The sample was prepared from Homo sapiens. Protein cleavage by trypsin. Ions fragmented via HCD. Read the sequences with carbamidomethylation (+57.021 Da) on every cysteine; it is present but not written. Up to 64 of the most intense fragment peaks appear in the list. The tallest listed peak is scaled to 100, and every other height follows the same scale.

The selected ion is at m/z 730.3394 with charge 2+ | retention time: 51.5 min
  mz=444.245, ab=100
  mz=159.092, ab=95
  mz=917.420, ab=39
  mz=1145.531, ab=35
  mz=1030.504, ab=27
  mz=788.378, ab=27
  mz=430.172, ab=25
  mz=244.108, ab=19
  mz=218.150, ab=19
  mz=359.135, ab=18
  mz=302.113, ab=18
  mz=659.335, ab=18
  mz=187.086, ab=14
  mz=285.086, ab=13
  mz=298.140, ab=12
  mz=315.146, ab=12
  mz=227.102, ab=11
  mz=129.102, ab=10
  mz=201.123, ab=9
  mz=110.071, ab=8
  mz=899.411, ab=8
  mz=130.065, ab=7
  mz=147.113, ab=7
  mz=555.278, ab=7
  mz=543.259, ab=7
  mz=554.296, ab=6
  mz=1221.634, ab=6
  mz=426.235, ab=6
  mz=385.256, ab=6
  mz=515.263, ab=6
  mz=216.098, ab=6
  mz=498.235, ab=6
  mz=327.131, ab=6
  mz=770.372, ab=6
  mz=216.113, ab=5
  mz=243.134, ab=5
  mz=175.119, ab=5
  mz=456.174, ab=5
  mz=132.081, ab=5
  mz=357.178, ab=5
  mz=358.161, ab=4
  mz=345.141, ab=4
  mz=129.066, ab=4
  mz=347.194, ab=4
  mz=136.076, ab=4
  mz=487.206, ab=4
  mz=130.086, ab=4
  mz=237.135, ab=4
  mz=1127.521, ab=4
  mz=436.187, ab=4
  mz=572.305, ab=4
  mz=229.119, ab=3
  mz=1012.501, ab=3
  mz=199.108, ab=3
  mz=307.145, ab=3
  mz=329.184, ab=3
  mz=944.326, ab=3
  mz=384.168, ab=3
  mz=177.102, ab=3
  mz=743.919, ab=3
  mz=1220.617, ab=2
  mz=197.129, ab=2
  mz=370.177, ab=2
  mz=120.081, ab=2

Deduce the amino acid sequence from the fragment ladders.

For the precursor at m/z 730.3394 in charge state 2+, the neutral mass is 1458.664 Da.

From a start of water plus a proton (19.018), the y ions read from the C-terminal end:
y1 147.113: +128.095 = K
y2 218.150: +71.037 = A
y3 347.194: +129.044 = E
y4 444.245: +97.051 = P
y5 572.305: +128.060 = Q
y6 659.335: +87.030 = S
y7 788.378: +129.043 = E
y8 917.420: +129.042 = E
y9 1030.504: +113.084 = L/I
y10 1145.531: +115.027 = D
Intact peptide (MH+) less the final y ion: 314.14 = a gap that could be Q + W

Here is the b series, read from the N-terminus and starting from a proton (1.007):
b(n) 129.066: +128.059 = a gap that could be Q, or A + G
b(n) 315.146: +186.080 = W
b(n) 430.172: +115.026 = D
b(n) 543.259: +113.087 = L/I

What the steps support is (128.059 Da)WDLEESQPEAK; they leave the rest open. Read L as L or I.

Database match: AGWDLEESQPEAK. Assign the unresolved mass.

AG weighs 128.059, for the gap of 128.059.
Its calculated mass is 1458.663 Da, and the precursor gives 1458.664.

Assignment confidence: 0.99
Explained peaks: y(1) +K = 147.11 | y(2) +A = 218.15 | y(3) +E = 347.19 | y(4) +P = 444.25 | y(5) +Q = 572.31 | y(6) +S = 659.34 | y(7) +E = 788.38 | y(8) +E = 917.42 | y(9) +L = 1030.50 | y(10) +D = 1145.53 | b(2) +AG = 129.07 | b(3) +W = 315.15 | b(4) +D = 430.17 | b(5) +L = 543.26 | y(1)-H2O = 129.10 | y(1)-NH3 = 130.09 | y(2)-NH3 = 201.12 | y(3)-H2O = 329.18 | y(4)-H2O = 426.24 | y(5)-H2O = 554.30 | y(5)-NH3 = 555.28 | y(7)-H2O = 770.37 | y(8)-H2O = 899.41 | y(9)-H2O = 1012.50 | y(10)-H2O = 1127.52 | a(5) = 515.26 | int. PE-CO = 199.11 | int. SQ = 216.10 | int. GW-CO = 216.11 | int. PE = 227.10 | int. DL = 229.12 | int. LE = 243.13 | int. GW = 244.11 | int. PEA = 298.14 | int. WD = 302.11 | int. ESQ-H2O = 327.13 | int. ESQ = 345.14 | int. DLE = 358.16 | int. GWD = 359.14 | int. DLEE = 487.21 | imm(W) = 159.09